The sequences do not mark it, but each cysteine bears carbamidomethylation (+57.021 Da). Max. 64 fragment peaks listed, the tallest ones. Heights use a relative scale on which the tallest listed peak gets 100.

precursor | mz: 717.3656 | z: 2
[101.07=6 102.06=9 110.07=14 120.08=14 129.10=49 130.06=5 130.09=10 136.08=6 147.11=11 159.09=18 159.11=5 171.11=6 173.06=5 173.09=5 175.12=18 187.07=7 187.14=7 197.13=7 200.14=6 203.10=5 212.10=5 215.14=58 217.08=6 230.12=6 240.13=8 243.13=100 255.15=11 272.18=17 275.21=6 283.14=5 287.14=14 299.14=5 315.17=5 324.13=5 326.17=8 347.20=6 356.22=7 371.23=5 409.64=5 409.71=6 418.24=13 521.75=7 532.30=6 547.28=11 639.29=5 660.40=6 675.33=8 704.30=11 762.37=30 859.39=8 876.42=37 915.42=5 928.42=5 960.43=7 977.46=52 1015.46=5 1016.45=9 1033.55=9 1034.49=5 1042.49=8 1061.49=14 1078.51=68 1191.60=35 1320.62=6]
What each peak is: b(2) = 243.13; y(10) = 1078.51; a(2) = 215.14; y(9) = 977.46; y(8) = 876.42; y(11) = 1191.60; y(7) = 762.37; y(1) = 175.12; y(10)-17 = 1061.49; y(4) = 418.24; y(5) = 547.28; immonium E = 102.06; y(8)-17 = 859.39; y(6) = 675.33; b(3) = 356.22; immonium Q = 101.07; y(12) = 1320.62; y(3) = 347.20; int AT = 173.09; int TT = 203.10
Best hit: IEITTNSQEATAR, 0.99
Modified residues: none
Calculated mass: 1432.7158 Da
Backbone bonds with an ion: 11 of 12
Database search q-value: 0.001

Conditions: Sample organism: Dreissena rostriformis bugensis. The peptides come from proteins digested with trypsin. What were the spectra measured on? Q Exactive HF-X.